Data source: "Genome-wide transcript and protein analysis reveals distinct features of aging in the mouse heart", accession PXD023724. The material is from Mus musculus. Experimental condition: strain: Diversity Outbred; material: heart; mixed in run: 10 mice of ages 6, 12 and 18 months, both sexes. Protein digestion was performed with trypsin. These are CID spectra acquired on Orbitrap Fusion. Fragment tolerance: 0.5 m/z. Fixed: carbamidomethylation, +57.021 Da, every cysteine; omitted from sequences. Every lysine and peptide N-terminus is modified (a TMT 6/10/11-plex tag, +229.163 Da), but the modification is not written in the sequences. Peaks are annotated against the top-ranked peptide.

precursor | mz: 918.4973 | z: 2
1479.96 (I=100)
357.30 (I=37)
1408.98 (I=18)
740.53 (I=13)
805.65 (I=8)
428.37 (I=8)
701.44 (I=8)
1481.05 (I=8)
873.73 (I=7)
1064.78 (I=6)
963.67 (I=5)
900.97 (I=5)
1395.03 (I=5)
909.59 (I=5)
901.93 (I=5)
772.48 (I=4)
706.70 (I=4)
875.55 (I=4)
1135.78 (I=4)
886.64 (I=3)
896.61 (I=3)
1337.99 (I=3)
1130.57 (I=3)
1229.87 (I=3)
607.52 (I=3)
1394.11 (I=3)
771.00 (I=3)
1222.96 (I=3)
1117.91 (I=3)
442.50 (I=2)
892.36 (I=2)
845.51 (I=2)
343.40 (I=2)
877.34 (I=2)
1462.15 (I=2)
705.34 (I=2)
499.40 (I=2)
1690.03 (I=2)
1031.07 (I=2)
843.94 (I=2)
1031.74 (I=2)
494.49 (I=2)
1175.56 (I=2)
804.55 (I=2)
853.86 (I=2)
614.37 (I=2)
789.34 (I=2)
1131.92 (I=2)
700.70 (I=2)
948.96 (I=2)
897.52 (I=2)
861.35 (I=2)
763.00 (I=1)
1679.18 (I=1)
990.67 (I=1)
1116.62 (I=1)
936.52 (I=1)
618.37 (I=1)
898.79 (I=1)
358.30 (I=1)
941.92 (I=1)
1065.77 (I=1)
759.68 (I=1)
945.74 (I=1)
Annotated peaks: 357.30 -> y3 +PLQ; 428.37 -> y4 +A; 499.40 -> y5 +A; 701.44 -> y7 +SD; 772.48 -> y8 +A; 1031.74 -> y11 +SAT; 1130.57 -> y12 +V; 1229.87 -> y13 +V; 494.49 -> b2 +YT; 607.52 -> b3 +I; 706.70 -> b4 +V; 805.65 -> b5 +V; 963.67 -> b7 +SA; 1064.78 -> b8 +T; 1135.78 -> b9 +A; 1222.96 -> b10 +S; 1337.99 -> b11 +D; 1408.98 -> b12 +A; 1479.96 -> b13 +A; 740.53 -> b13++; 1690.03 -> b15 +PL; 945.74 -> b7-H2O; 1117.91 -> b9-H2O; 909.59 -> prec-H2O++; 358.30 -> y3 isotope; 1065.77 -> b8 isotope; 1481.05 -> b13 isotope
Top hit: YTIVVSATASDAAPLQ
Reliability: 99%
Modified residues: only the fixed ones | Molecular formula: C79[13C]4H135N18[15N]O27 | Monoisotopic mass: 1834.9879 Da | Precursor error: -4.3 ppm | Bond coverage: 12 of 15 | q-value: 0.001 | Specificity: one end was not made by the enzyme